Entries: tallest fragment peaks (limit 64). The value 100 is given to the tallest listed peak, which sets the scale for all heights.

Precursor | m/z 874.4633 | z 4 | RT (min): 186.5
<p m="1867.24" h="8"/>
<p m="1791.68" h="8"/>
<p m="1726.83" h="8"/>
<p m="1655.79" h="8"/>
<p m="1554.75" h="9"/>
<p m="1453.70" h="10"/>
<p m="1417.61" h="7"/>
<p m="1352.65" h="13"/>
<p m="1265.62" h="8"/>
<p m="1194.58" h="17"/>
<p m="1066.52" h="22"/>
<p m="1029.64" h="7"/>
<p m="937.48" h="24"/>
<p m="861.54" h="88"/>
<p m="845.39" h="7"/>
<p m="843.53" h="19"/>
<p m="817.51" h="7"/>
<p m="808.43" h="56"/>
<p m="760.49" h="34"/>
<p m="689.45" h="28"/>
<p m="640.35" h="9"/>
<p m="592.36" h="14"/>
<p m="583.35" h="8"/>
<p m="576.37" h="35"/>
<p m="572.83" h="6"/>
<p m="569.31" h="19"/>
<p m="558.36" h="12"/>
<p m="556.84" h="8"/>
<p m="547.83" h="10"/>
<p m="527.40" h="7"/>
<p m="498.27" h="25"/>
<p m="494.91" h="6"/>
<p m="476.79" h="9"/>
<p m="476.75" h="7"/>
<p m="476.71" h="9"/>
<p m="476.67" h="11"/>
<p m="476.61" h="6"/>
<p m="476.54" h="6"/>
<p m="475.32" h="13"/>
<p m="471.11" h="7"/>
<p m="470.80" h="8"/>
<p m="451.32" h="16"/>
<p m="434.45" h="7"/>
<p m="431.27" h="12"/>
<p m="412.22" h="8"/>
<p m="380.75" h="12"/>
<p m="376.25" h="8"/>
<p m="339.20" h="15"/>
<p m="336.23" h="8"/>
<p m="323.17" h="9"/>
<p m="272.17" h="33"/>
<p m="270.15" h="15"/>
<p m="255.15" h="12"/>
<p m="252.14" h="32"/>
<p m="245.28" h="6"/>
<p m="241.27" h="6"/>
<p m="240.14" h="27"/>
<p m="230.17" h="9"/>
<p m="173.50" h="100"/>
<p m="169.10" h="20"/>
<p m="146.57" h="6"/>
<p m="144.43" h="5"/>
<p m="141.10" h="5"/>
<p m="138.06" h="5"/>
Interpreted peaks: 272.17 -> y2 +PR; 498.27 -> y4 +PE; 569.31 -> y5 +A; 640.35 -> y6 +A; 808.43 -> y8 +PA; 937.48 -> y9 +E; 1066.52 -> y10 +E; 1194.58 -> y11 +Q; 1265.62 -> y12 +A; 1352.65 -> y13 +S; 1453.70 -> y14 +T; 1554.75 -> y15 +T; 1655.79 -> y16 +T; 1726.83 -> y17 +A; 376.25 -> b1 +[TMTpro]-A; 475.32 -> b2 +V; 576.37 -> b3 +T; 689.45 -> b4 +I; 760.49 -> b5 +A; 861.54 -> b6 +T; 1029.64 -> b8 +PA; 255.15 -> y2-NH3; 558.36 -> b3-H2O; 843.53 -> b6-H2O; 141.10 -> internal PA-CO; 169.10 -> internal PA; 240.14 -> internal AAP; 252.14 -> internal ATP-H2O; 270.15 -> internal ATP; 339.20 -> internal PAAV; 412.22 -> internal PATAA
Sequence: [TMTpro]-AVTIATPATAAPAAVSAATTTSAQEEPAAAPEPR
Certainty: firm, 99%
Could also be: -
Elemental formula: C144[13C]7H249N39[15N]2O53
Calculated monoisotopic mass: 3493.8225 Da
Error: +0.5 ppm
Explained intensity: 64%
Precursor neutral mass: 3493.824 Da
Order not shown by the fragments: P7-A8, T9-A17, P27-A28, P31-E32, P33-R34

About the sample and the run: Derived from Mus musculus. Enzyme: trypsin. Spectra from Orbitrap Fusion, fragmentation method HCD.